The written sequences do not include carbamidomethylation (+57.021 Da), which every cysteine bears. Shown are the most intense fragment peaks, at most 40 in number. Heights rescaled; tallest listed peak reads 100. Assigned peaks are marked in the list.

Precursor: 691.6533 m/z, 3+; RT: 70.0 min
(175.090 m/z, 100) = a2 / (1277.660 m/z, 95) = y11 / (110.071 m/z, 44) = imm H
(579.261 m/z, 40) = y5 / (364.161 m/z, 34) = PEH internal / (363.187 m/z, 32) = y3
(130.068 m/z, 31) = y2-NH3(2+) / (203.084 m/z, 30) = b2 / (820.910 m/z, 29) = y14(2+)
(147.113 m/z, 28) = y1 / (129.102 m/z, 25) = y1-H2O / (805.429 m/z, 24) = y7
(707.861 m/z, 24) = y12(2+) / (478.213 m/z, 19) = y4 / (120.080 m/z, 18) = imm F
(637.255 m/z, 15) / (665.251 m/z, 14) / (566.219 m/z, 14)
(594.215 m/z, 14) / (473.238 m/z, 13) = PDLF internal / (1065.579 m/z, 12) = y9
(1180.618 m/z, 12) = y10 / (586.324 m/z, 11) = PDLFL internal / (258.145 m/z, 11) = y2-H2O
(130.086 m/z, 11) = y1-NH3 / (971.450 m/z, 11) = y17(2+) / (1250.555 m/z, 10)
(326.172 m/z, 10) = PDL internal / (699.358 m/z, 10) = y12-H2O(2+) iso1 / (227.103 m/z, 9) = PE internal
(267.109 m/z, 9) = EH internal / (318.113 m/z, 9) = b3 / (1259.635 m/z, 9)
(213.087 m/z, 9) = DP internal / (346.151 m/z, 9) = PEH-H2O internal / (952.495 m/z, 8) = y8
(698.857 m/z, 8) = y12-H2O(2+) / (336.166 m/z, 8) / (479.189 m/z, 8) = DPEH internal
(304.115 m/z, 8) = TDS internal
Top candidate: MADDPEHPDLFLLTDSEK
Confidence: confident
PTMs: none; Chemical formula: C90H137N21O33S; Error: -1.3 ppm; Share of listed intensity explained: 90%; Bond coverage: 14 of 17; Protein's organism: Homo sapiens; Measured neutral mass: 2071.938 Da; Order taken from the database: P5-E6, S16-E17

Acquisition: The sample comes from Homo sapiens. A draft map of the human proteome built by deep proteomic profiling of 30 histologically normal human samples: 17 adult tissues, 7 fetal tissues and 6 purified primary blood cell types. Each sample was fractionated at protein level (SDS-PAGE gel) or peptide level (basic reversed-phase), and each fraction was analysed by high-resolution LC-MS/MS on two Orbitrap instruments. Sample conditions: clinical group: histologically normal; time: adult; material: testis; extract: basic reversed-phase peptide fractionation; method: basic reversed-phase fractionation, LTQ Orbitrap Elite; fraction: 02. Ion dissociation was performed by HCD.